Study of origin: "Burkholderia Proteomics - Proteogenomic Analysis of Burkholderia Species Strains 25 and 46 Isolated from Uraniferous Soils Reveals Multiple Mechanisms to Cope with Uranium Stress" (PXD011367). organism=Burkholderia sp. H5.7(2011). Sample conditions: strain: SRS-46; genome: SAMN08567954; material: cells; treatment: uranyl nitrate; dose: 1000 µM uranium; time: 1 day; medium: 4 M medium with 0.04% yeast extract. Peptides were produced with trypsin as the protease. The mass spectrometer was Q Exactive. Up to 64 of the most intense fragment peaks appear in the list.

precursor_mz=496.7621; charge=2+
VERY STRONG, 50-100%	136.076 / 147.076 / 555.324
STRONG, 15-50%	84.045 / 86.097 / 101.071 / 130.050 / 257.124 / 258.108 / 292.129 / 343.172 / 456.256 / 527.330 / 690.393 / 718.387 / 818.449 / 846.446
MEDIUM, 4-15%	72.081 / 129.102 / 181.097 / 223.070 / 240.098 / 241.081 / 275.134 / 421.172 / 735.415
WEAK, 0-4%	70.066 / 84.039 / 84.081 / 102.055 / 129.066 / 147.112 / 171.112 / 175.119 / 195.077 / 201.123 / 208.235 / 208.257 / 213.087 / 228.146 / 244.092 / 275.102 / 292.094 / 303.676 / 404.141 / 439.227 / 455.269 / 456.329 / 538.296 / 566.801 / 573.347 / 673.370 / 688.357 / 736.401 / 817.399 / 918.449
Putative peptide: RADLVYQQ, probability 99%
Modifications: none
Chemical formula: C43H69N13O14
Calculated mass: 991.5087 Da
Mass error: +1.0 ppm
Bond coverage: 6 of 7
Measured neutral mass: 991.510 Da
Stretches of unproven order: R1-A2
Peak identities: imm. V = 72.08, imm. Q-NH3 = 84.05, imm. L/I = 86.10, imm. Q = 101.07, y1-H2O = 129.07, y1-NH3 = 130.05, imm. Y = 136.08, y1 = 147.08, b2 = 228.15, y2-H2O = 257.12, y2-NH3 = 258.11, y2 = 275.13, int(YQ) = 292.13, b3 = 343.17, y3-NH3 = 421.17, b4-NH3 = 439.23, b4 = 456.26, a5 = 527.33, b5-NH3 = 538.30, b5 = 555.32, a6 = 690.39, b6 = 718.39, a7 = 818.45, b7 = 846.45